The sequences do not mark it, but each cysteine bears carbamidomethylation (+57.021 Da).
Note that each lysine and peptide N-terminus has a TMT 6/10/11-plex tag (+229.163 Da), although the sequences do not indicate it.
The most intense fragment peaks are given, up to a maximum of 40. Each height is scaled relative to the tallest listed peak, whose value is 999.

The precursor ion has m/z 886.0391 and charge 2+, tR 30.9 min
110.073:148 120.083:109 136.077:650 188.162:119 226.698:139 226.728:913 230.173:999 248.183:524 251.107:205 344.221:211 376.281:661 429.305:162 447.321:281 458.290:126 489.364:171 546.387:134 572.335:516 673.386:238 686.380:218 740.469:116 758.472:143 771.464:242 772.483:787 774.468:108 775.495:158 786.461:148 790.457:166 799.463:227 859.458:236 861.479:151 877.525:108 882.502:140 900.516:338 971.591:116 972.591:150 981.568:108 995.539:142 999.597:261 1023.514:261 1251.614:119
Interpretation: NLDNITVPEVAK
Estimated confidence: 99%
Modifications: only the fixed ones; Molecular formula: C73[13C]8H137N17[15N]2O24; Monoisotopic mass: 1770.0293 Da; Error: +19.4 ppm; Share of listed intensity explained: 53%; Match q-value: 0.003; Residues the ladder does not order: L2-D3, P8-E9
Matched peaks:
230.173 tag ion
344.221 b1
376.281 y1
429.305 a2
447.321 y2
546.387 y3
572.335 b3
686.380 b4
771.464 a5
772.483 y5
799.463 b5
877.525 precursor-NH3++
882.502 b6-H2O
900.516 b6
971.591 a7
972.591 y7
981.568 b7-H2O
999.597 b7

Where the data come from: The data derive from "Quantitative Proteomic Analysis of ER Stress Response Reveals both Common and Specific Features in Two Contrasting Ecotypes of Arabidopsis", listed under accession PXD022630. The sample is from Arabidopsis thaliana. Sample details: material: whole seedlings. The proteins had been digested by trypsin. The fragmentation method was HCD, and the measurements were made on Q Exactive.